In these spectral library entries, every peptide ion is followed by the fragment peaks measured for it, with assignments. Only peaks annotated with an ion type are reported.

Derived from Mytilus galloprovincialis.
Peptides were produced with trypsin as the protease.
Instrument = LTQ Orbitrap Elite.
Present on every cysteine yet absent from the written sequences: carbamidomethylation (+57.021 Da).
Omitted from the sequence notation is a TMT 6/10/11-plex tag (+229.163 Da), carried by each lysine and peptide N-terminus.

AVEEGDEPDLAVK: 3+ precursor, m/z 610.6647
102.054[17] (imm(E))
230.169[100] (whole tag)
273.212[22] (a_1)
376.274[42] (y_1)
475.342[27] (y_2)
529.315[27] (b_3)
546.376[28] (y_3)
658.362[18] (b_4)
830.401[40] (b_6)
959.444[27] (b_7)
Match confidence: 99%

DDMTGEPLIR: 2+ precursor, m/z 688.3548
102.054[9] (imm(E))
158.091[10] (y_1-NH3)
175.118[67] (y_1)
183.148[21] (int PL-CO)
187.070[9] (int GE)
211.143[32] (int PL)
230.169[38] (whole tag)
271.175[20] (y_2-NH3)
345.195[18] (b_1)
460.221[44] (b_2)
481.310[30] (y_4-NH3)
498.337[79] (y_4)
591.261[17] (b_3)
664.311[8] (a_4)
684.399[13] (y_6)
692.310[21] (b_4)
749.329[47] (b_5)
785.449[10] (y_7)
850.378[39] (a_6)
878.371[100] (b_6)
916.486[36] (y_8)
975.430[11] (b_7)
1031.510[27] (y_9)
Match confidence: 99%